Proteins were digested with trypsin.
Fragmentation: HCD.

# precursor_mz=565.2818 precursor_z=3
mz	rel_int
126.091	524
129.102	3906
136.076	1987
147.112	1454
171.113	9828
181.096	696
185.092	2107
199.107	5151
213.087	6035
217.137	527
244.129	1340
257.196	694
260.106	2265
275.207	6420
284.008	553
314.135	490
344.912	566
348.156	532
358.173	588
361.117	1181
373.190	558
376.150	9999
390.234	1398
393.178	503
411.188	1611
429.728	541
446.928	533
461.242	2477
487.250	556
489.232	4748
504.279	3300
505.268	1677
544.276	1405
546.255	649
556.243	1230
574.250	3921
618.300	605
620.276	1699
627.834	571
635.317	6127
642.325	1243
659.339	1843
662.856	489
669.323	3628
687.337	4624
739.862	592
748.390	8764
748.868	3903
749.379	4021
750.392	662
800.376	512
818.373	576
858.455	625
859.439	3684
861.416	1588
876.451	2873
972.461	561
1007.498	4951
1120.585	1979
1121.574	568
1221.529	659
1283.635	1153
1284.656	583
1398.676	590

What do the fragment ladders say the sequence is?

Neutral mass 1692.824 Da (precursor m/z 565.2818, 3+).

y ladder (C-terminus first), start = water + proton (19.018):
y1 147.112: +128.094 = K
y2 275.207: +128.095 = K
y3 390.234: +115.027 = D
y4 504.279: +114.045 = N
y5 635.317: +131.038 = M
y7 876.451: +241.134 = possibly L/I + Q (order not shown)
y8 1007.498: +131.047 = M
y9 1120.585: +113.087 = L/I
y10 1283.635: +163.050 = Y
y11 1398.676: +115.041 = D
The gap from the last y ion to the whole peptide (MH+) is 295.15, which corresponds to an unread stretch

b ions in order from the N-terminus, measured from a proton (1.007):
b2 199.107: +198.100 = possibly P + T (order not shown)
b4 411.188: +212.081 = possibly D + P (order not shown)
b5 574.250: +163.062 = Y
b6 687.337: +113.087 = L/I
b7 818.373: +131.036 = M

From b 199.107, y 1398.676 and the neutral mass: 97.06 = P

Combined: <198.100>PDYLM<241.134>MNDKK. These steps give only the mass of each gap. Any L could be I.

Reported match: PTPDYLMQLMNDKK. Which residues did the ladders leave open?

Gap 198.100 -> PT (198.100)
Gap 241.134 -> QL (241.143)
Calculated mass 1692.822 Da; observed 1692.824 Da.

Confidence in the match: 99%
Fragment matches: 147.112 = y1, 275.207 = y2, 390.234 = y3, 504.279 = y4, 635.317 = y5, 876.451 = y7, 1007.498 = y8, 1120.585 = y9, 1283.635 = y10, 642.325 = y10(2+), 1398.676 = y11, 199.107 = b2, 411.188 = b4, 574.250 = b5, 687.337 = b6, 818.373 = b7, 129.102 = y1-H2O, 257.196 = y2-H2O, 487.250 = y4-NH3, 244.129 = y4-NH3(2+), 858.455 = y7-H2O, 859.439 = y7-NH3, 429.728 = y7-H2O(2+), 181.096 = b2-H2O, 393.178 = b4-H2O, 556.243 = b5-H2O, 669.323 = b6-H2O, 171.113 = a2, 546.255 = a5, 659.339 = a6, 185.092 = internal PD-CO, 213.087 = internal PD, 260.106 = internal MQ, 314.135 = internal TPD, 358.173 = internal NDK, 361.117 = internal MND, 373.190 = internal LMQ, 376.150 = internal PDY, 489.232 = internal PDYL, 620.276 = internal PDYLM, 136.076 = imm. Y